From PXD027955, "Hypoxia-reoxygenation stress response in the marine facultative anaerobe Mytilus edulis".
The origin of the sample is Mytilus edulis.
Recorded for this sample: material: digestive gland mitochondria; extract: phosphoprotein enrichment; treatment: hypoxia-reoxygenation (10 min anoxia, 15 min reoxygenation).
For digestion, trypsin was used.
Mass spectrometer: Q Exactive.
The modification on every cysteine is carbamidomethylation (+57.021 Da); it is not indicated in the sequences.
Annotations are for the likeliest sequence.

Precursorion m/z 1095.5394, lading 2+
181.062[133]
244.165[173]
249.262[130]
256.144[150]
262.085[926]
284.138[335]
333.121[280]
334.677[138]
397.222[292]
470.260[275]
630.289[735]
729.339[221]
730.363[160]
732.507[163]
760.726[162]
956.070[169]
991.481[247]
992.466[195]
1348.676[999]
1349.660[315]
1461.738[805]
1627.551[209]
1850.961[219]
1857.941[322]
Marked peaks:
  244.165 y2
  470.260 y4
  630.289 y5
  991.481 y8
  1348.676 y12
  1857.941 y16
  262.085 b2
  333.121 b3
  729.339 b6
  1461.738 b13
  256.144 int. PW-CO
  284.138 int. PW
  397.222 int. PWI
Putative peptide: NM[Oxidation]APWIIGSNVYVVCPEPK (secure, 99%)
Formula: C99H152N24O28S2; Measured neutral mass: 2189.064 Da